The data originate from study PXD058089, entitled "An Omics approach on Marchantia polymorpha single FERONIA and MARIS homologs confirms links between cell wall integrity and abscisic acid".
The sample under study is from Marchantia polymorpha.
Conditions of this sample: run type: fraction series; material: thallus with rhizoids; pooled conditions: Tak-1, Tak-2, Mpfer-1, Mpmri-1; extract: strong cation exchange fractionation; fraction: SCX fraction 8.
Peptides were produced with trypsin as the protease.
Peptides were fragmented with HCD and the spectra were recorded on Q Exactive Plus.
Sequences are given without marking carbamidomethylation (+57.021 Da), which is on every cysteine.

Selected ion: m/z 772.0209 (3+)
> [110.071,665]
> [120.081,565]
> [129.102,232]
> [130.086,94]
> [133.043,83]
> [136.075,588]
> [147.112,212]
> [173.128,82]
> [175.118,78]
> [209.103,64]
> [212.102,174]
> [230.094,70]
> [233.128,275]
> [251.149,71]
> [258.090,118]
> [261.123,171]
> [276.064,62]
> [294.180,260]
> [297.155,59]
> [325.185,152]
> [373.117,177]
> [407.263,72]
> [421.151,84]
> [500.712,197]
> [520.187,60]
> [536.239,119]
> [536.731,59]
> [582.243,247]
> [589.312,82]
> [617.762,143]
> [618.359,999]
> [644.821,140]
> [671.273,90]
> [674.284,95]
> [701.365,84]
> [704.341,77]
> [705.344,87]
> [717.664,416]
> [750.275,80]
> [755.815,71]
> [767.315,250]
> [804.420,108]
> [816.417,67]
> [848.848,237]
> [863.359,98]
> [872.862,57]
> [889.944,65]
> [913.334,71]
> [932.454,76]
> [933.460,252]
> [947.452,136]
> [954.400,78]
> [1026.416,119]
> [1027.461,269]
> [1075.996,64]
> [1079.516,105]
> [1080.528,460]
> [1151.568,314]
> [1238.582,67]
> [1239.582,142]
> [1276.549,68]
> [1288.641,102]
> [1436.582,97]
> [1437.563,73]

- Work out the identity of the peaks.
  110.07 is imm(H), 120.08 is imm(F), 129.10 is y1-H2O, 130.09 is y1-NH3, 133.04 is imm(C(cam)), 136.08 is imm(Y), 147.11 is y1, 209.10 is internal HA, 212.10 is internal PN, 230.09 is internal PC-CO, 233.13 is a2, 251.15 is internal IH, 258.09 is internal PC, 261.12 is b2, 276.06 is internal CD, 294.18 is y2, 325.19 is internal PNL, 373.12 is internal PCD, 407.26 is y3, 421.15 is b3, 520.19 is internal PCDF, 582.24 is b9++, 617.76 is b10++, 618.36 is y5, 644.82 is y11++, 701.37 is y12++, 717.66 is y18+++, 750.28 is internal PCDFTE, 755.82 is b12++, 804.42 is y7, 816.42 is y14++, 848.85 is b14++, 889.94 is y15++, 913.33 is b7, 933.46 is y8, 947.45 is y16++, 954.40 is b16++, 1026.42 is b8, 1027.46 is y17++, 1076.00 is y18++, 1080.53 is y9, 1151.57 is y10, 1288.64 is y11

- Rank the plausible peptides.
  YPCDFTEIHAFEADPNLFK (high)